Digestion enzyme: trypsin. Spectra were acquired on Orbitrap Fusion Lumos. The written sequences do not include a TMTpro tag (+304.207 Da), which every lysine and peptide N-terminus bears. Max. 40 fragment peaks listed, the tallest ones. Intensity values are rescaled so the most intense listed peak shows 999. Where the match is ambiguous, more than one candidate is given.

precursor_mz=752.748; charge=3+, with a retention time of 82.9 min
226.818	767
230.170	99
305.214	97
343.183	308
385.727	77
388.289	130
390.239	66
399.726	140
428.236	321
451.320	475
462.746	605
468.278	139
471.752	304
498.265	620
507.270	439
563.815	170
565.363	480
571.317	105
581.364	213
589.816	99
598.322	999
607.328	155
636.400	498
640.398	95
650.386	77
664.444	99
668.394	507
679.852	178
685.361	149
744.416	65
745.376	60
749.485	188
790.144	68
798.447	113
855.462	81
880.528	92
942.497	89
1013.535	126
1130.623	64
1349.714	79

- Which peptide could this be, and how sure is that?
  HENLGSALSYMLANK
ID confidence: 0.99

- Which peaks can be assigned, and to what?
    305.214 tag ion
  343.183 b3^2
  399.726 b4^2
  428.236 b5^2
  451.320 y1
  462.746 b6-H2O^2
  471.752 b6^2
  498.265 b7-H2O^2
  507.270 b7^2
  563.815 b8^2
  565.363 y2
  571.317 b2
  598.322 b9-H2O^2
  607.328 b9^2
  636.400 y3
  679.852 b10-H2O^2
  685.361 b3
  745.376 b11-H2O^2
  749.485 y4
  798.447 b4
  855.462 b5
  880.528 y5
  942.497 b6
  1013.535 b7
  1130.623 y7